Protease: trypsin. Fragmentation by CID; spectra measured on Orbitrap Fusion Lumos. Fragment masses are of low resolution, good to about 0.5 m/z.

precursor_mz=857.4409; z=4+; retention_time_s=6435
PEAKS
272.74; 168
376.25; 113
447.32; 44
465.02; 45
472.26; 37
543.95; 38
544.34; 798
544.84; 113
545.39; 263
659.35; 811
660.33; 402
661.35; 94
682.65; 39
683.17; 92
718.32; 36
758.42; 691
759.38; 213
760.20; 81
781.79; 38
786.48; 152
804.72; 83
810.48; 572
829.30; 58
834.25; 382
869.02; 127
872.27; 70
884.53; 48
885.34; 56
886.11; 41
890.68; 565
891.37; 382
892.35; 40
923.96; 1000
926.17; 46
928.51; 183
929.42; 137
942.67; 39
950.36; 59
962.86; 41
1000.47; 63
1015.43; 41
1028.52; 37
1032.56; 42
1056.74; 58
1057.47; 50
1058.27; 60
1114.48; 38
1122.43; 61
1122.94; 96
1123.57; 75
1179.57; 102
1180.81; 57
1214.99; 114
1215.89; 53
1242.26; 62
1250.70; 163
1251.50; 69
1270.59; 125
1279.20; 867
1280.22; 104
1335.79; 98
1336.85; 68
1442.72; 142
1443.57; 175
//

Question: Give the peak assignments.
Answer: 376.25: y1; 447.32: y2; 544.34: y3; 272.74: y3++; 659.35: y4; 758.42: y5; 928.51: y7; 472.26: b2; 1179.57: b8; 683.17: b10++; 718.32: b11++; 1057.47: b17++; 1122.94: b18++; 1214.99: b20++; 660.33: y4 M+1; 759.38: y5 M+1; 929.42: y7 M+1

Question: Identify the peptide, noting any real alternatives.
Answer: NK(tmt)PFNEGYNAANGEYVDMLAAGIVDPAK(tmt) (99%)

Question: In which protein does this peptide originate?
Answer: Chaperonin GroEL (groEL, B1X3Z7), residues 471 to 498.

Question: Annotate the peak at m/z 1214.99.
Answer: m/z 1214.99 is b20++: the first 20 residues (NKPFNEGYNAANGEYVDMLA), charge 2+.

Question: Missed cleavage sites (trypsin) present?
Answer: None present.